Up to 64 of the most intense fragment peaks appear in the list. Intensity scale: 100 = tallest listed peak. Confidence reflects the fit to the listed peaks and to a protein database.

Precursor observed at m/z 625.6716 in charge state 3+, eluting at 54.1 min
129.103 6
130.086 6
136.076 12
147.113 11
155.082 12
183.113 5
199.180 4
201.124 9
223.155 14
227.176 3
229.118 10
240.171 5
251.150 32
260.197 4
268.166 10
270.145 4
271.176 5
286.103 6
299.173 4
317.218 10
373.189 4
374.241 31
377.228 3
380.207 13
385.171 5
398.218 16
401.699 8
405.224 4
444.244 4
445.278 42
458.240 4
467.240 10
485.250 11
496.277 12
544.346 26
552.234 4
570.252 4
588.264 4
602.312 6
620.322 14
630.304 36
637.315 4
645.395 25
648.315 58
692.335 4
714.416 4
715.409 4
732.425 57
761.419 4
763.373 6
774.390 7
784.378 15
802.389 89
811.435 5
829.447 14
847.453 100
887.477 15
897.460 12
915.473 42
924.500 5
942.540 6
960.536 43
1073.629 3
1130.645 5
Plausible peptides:
1. HLFSYPGLLDSTVAGGIK, probability 99%
Modifications: none | Error: -0.4 ppm | Matched intensity: 91% | Residues whose order the peaks leave open: H1-L2
Annotated peaks: 129.103 -> y1-H2O; 130.086 -> y1-NH3; 136.076 -> Y immonium; 147.113 -> y1; 155.082 -> int PG; 183.113 -> int TV-H2O; 199.180 -> int LL-CO; 201.124 -> int TV; 223.155 -> a2; 227.176 -> int LL; 229.118 -> int LD; 251.150 -> b2; 260.197 -> y2; 268.166 -> int PGL; 299.173 -> int AGGI; 317.218 -> y3; 373.189 -> b6^2; 374.241 -> y4; 380.207 -> b3-H2O; 398.218 -> b3; 401.699 -> b7^2; 445.278 -> y5; 458.240 -> b8^2; 467.240 -> b4-H2O; 485.250 -> b4; 496.277 -> int PGLLD; 544.346 -> y6; 620.322 -> a5; 630.304 -> b5-H2O; 645.395 -> y7; 648.315 -> b5; 714.416 -> y8-H2O; 732.425 -> y8; 774.390 -> a7; 784.378 -> b7-H2O; 802.389 -> b7; 829.447 -> y9-H2O; 847.453 -> y9; 887.477 -> a8; 897.460 -> b8-H2O; 915.473 -> b8; 960.536 -> y10; 1073.629 -> y11; 1130.645 -> y12

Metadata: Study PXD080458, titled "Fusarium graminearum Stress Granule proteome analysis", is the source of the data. The sample was taken from Fusarium graminearum. Sample details: extract: stress granule-enriched fraction. Proteins were proteolysed with trypsin. MS instrument: Q Exactive.